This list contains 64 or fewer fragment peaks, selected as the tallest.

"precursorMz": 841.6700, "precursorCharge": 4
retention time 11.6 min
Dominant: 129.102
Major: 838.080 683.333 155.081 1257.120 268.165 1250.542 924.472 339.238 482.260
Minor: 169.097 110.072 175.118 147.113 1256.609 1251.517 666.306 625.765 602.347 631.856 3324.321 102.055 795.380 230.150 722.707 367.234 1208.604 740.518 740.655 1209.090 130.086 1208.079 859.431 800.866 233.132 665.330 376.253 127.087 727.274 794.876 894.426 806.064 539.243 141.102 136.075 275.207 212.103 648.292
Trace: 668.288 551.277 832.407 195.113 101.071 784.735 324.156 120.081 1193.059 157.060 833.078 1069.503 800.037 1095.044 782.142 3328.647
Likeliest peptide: PGLVDSNPAPPESQEKKPLKPC(cam)C(cam)AC(cam)PETKK as its M+1 isotope
Confidence: 0.90
Modifications: carbamidomethylation on C22, carbamidomethylation on C23 and carbamidomethylation on C25
Molecular formula: C143H236N40O47S3
Theoretical neutral mass: 3361.6469 Da
Share of listed intensity explained: 71%
Backbone bonds with an ion: 14 of 29
Protein's organism: Homo sapiens
Neutral mass: 3362.651 Da (M+1 peak)
Peak annotations: 129.102 y1-H2O | 838.080 y21 3+ | 683.333 b7 | 155.081 b2 | 1257.120 b23-NH3 2+ | 268.165 b3 | 1250.542 y10 | 339.238 a4 | 482.260 b5 | 169.097 int(PA) | 147.113 y1 | 1256.609 y21 2+ | 666.306 b7-NH3 | 625.765 y10 2+ | 602.347 y5 | 102.055 E immonium | 795.380 y13 2+ isotope | 230.150 int(TK) | 367.234 b4 | 130.086 y1-NH3 | 1208.079 y20 2+ | 665.330 b7-H2O | 376.253 y3 | 127.087 a2 | 794.876 y13 2+ | 539.243 int(PPESQ) | 141.102 int(PA-CO) | 275.207 y2 | 212.103 int(NP) | 668.288 int(PPESQE) | 551.277 b6-H2O | 195.113 int(PP) | 101.071 Q immonium | 324.156 int(PPE) | 1095.044 y18 2+

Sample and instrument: The biological material was derived from Homo sapiens. Sample conditions: strain: ZR-75-1; material: cultured breast cancer cells; health: breast carcinoma cell line; method: label-free LC-MS/MS, Q Exactive. The digesting enzyme was trypsin. Fragmentation by HCD.